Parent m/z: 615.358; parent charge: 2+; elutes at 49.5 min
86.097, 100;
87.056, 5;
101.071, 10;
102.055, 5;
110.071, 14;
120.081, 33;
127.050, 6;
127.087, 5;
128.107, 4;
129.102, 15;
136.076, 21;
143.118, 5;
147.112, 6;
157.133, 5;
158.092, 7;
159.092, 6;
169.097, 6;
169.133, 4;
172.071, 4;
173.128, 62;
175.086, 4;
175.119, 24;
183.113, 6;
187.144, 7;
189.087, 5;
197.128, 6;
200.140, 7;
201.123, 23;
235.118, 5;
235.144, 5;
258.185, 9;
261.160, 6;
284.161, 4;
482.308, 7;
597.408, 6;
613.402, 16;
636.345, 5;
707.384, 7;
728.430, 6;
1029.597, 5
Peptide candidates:
- TVTSLDLP[Oxidation]VLR [40%]
- other [60%]
Ions assigned: immonium L/I (86.097); y1-NH3 (158.092); a2 (173.128); y1 (175.119); b2-H2O (183.113); internal TS (189.087); b2 (201.123); b3-H2O (284.161); y4-H2O (482.308); y5 (613.402); y6 (728.430); y9 (1029.597)

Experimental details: Digest: trypsin. Which fragmentation method? HCD.